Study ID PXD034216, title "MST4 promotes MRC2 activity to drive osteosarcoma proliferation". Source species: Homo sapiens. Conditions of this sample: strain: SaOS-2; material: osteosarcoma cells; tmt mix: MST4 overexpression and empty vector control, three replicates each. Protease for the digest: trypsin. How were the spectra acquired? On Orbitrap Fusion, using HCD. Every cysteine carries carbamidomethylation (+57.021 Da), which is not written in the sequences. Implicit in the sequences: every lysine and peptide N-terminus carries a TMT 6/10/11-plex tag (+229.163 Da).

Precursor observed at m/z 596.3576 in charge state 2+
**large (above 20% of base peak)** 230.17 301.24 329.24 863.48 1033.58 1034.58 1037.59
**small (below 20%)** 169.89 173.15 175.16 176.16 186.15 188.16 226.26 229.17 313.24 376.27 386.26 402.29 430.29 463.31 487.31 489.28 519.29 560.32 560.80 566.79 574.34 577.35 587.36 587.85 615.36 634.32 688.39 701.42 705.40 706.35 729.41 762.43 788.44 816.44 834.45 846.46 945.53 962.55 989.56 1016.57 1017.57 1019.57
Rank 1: VTGQNSK
Confidence in the match: 99%
Modified residues: only the fixed ones
Elemental formula: C45[13C]8H92N12[15N]2O16
Mass error: -1.5 ppm
Protein match: Probable ATP-dependent RNA helicase DDX52 (DDX52, Q9Y2R4)
Precursor neutral mass: 1190.701 Da
Residues the ladder does not order: none
Peak labels: 230.17 -> intact tag | 301.24 -> a1 | 329.24 -> b1 | 376.27 -> y1 | 402.29 -> a2 | 430.29 -> b2 | 463.31 -> y2 | 487.31 -> b3 | 560.32 -> y3-17 | 577.35 -> y3 | 587.36 -> parent-18(2+) | 587.85 -> parent-17(2+) | 615.36 -> b4 | 688.39 -> y4-17 | 701.42 -> a5 | 729.41 -> b5 | 762.43 -> y5 | 816.44 -> b6 | 846.46 -> y6-17 | 863.48 -> y6